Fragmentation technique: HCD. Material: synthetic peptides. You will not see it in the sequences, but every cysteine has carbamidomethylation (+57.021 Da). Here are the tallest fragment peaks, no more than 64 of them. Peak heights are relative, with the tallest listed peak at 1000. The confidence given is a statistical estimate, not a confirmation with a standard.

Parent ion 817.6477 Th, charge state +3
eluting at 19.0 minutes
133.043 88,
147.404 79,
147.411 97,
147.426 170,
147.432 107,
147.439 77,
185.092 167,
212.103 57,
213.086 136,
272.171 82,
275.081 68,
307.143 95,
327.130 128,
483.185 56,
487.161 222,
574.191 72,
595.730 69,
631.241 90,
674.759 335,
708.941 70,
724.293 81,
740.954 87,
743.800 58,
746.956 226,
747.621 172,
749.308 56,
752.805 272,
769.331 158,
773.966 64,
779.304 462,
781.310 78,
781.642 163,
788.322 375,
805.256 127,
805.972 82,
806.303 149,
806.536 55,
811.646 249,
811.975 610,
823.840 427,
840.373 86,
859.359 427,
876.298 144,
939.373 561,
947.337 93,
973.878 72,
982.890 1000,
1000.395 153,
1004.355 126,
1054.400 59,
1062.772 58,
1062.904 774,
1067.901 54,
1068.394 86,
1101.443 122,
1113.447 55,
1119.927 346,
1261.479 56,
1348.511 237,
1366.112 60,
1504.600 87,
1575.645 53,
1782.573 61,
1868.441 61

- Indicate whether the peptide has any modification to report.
  Nope.

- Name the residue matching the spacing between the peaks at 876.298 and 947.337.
  The separation is 71.039, consistent with alanine (A) at residue mass 71.037.

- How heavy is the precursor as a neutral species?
  The value is 2449.921 Da, the product of (m/z − 1.00728) and 3.

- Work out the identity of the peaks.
  * 982.890 = y18++
* 1062.904 = y19++
* 811.975 = prec-NH3+++
* 939.373 = y17++
* 779.304 = y21+++
* 823.840 = y15++
* 859.359 = y16++
* 788.322 = y14++
* 1119.927 = y20++
* 674.759 = y11++
* 752.805 = y13++
* 811.646 = prec-H2O+++
* 1348.511 = y11
* 746.956 = y20+++
* 487.161 = b4
* 185.092 = a2
* 769.331 = y6
* 1000.395 = y8
* 876.298 = b8
* 213.086 = b2
* 327.130 = b3
* 805.256 = b7
* 1004.355 = b10
* 1101.443 = y9
* 307.143 = y2
* 947.337 = b9
* 631.241 = y10++
* 133.043 = Imm-C(cam)
* 1504.600 = y13
* 840.373 = y7
* 724.293 = y12++
* 574.191 = b5
* 973.878 = y18-H2O++
* 708.941 = y19+++
* 275.081 = int NC
* 1054.400 = y19-NH3++
* 743.800 = y13-H2O++
* 212.103 = int PN
* 1261.479 = y10
* 1575.645 = y14

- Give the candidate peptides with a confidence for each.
  1) DPNCSCAAAGVSCTCASSCKCK, probability 99%